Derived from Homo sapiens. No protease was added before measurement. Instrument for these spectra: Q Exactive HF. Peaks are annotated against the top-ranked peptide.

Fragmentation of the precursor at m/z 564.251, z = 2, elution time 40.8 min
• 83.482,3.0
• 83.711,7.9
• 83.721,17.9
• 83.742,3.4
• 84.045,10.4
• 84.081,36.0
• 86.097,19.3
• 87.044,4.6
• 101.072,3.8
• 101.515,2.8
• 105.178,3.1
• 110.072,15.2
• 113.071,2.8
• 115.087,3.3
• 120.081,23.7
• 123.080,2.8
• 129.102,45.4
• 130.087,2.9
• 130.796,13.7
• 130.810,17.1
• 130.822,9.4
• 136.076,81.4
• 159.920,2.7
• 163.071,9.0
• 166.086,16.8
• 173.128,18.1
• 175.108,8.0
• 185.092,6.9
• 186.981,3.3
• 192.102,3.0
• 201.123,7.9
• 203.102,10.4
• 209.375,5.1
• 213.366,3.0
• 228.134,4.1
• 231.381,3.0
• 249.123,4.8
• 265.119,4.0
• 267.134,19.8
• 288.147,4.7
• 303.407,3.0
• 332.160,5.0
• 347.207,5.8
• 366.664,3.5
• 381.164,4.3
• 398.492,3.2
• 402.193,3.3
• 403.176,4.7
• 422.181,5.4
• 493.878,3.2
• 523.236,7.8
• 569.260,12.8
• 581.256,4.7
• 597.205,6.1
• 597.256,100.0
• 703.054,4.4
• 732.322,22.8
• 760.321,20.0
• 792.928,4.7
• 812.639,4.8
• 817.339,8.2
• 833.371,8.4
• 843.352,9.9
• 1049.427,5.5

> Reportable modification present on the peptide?
No, nothing to report.

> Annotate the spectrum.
{"166.086": "y1", "267.134": "y2", "288.147": "b2", "403.176": "b3", "597.256": "b5", "760.321": "b6", "249.123": "y2-H2O", "843.352": "b7-H2O", "422.181": "b7-H2O(2+)", "569.260": "a5", "732.322": "a6", "175.108": "internal TT-CO", "185.092": "internal TT-H2O", "203.102": "internal TT", "265.119": "internal YT", "110.072": "imm. H", "120.081": "imm. F", "136.076": "imm. Y"}

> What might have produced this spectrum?
MRDGHYTTF
How sure: high

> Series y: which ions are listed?
y1 and y2.

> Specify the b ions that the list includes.
b2, b3, b5 and b6.